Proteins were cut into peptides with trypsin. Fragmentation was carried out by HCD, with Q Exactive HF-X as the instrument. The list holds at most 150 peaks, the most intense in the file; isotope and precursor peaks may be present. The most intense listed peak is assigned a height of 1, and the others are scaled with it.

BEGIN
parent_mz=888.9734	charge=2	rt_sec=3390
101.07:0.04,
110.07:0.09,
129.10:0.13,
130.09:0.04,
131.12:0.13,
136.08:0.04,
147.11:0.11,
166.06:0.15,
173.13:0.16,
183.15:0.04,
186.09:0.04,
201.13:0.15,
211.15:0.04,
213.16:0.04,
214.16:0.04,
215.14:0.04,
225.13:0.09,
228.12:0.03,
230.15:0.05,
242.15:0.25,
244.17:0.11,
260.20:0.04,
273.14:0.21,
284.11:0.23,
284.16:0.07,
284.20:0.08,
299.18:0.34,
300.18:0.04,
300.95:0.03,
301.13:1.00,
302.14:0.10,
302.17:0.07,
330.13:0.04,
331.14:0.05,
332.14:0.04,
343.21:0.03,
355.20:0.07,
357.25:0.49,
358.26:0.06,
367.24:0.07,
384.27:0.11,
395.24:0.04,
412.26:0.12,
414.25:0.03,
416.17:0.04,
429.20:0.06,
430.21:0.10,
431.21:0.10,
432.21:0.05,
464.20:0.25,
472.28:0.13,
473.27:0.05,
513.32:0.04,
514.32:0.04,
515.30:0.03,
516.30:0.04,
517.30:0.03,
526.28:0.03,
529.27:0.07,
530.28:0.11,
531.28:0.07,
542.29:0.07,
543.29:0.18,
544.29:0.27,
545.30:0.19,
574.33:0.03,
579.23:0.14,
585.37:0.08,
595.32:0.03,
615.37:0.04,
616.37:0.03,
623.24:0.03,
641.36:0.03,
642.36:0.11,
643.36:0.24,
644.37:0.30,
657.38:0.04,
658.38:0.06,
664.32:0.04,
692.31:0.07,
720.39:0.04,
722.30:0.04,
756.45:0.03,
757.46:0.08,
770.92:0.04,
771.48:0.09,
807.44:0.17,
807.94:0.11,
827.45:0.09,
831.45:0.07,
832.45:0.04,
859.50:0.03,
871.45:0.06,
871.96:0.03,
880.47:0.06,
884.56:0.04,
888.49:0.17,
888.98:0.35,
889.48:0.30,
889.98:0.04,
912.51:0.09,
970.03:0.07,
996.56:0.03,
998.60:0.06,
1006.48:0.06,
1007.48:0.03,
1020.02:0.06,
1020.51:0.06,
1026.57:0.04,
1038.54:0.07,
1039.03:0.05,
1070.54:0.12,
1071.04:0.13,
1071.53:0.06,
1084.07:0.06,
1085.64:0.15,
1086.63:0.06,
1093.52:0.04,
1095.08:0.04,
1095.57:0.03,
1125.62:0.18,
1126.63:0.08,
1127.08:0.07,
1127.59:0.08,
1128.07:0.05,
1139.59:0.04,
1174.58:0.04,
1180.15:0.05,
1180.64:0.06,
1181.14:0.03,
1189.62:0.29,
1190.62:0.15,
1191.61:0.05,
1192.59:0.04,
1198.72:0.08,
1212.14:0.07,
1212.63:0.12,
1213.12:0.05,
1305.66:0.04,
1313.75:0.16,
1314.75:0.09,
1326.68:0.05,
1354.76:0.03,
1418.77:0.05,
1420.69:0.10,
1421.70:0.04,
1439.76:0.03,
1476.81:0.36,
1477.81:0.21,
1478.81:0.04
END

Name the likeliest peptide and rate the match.
YHYDLSNLSVIDPLK 99%

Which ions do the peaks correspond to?
mz,ion
110.07,Imm-H
129.10,y(1)-H2O
130.09,y(1)-NH3
136.08,Imm-Y
147.11,y(1)
260.20,y(2)
273.14,a(2)
301.13,b(2)
302.14,b(2) M+1
357.25,y(3)
358.26,y(3) M+1
464.20,b(3)
472.28,y(4)
579.23,b(4)
585.37,y(5)
657.38,y(12)++
664.32,a(5)
692.31,b(5)
771.48,y(7)
807.44,y(14)++
807.94,y(14)++ M+1
880.47,p-NH3++
884.56,y(8)
888.98,p++
889.48,p++ M+1
889.98,p++ M+2
998.60,y(9)
1006.48,b(8)
1007.48,b(8) M+1
1085.64,y(10)
1086.63,y(10) M+1
1093.52,b(9)
1174.58,b(10)-H2O
1192.59,b(10)
1198.72,y(11)
1305.66,b(11)
1313.75,y(12)
1314.75,y(12) M+1
1420.69,b(12)
1421.70,b(12) M+1
1476.81,y(13)
1477.81,y(13) M+1
1478.81,y(13) M+2

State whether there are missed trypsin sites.
Zero missed sites.